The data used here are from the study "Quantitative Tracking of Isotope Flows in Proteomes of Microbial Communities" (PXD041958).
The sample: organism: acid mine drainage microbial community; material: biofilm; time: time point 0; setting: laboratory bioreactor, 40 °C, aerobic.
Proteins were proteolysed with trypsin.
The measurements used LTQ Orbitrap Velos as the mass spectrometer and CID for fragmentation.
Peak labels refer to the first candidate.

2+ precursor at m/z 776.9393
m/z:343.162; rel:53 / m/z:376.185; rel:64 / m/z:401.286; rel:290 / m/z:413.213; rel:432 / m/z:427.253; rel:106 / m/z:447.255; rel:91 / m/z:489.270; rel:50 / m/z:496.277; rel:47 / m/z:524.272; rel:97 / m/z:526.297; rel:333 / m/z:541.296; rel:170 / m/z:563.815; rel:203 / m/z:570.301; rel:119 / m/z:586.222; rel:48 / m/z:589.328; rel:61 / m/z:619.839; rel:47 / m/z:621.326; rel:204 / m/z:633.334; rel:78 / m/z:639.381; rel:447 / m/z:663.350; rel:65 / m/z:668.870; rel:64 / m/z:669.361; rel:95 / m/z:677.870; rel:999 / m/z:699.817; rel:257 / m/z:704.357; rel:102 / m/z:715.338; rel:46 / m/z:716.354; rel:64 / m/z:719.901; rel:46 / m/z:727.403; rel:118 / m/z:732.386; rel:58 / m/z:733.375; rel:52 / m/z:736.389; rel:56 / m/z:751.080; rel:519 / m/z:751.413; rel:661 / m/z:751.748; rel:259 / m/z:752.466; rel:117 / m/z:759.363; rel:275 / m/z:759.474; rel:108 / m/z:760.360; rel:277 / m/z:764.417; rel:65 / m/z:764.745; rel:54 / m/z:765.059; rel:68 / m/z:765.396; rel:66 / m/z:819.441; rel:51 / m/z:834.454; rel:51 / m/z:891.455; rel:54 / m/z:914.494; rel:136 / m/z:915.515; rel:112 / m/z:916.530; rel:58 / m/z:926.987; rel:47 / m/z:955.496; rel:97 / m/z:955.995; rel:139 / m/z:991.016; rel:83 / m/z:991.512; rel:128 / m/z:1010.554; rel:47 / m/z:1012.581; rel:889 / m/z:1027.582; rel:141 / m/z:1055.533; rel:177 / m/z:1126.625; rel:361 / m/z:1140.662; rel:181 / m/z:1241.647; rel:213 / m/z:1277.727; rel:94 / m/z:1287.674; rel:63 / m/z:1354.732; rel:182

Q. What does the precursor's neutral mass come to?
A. By the relation M = (m/z − 1.00728) × 2, M is 1551.864 Da.

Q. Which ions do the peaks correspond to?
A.
mz,ion
343.162,internal LDN
413.213,y3
427.253,b4
524.272,b5-NH3
526.297,y4
541.296,b5
563.815,y9++
621.326,y10++
639.381,y5
668.870,y11-H2O++
669.361,y11-NH3++
677.870,y11++
727.403,y12++
752.466,y6
914.494,b8
1010.554,b9-NH3
1012.581,y8
1027.582,b9
1126.625,y9
1140.662,b10
1241.647,y10
1277.727,b11
1354.732,y11

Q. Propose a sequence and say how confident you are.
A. VVLDNPYILIHEK, 99%

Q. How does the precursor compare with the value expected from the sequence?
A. The error is -1.3 ppm relative to the theoretical m/z of 776.9403.

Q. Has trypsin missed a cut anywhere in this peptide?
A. Zero.

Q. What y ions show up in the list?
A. y3, y4, y5, y6, y8, y9, y10, y11 and y12.

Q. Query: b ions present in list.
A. b4, b5, b8, b9, b10 and b11.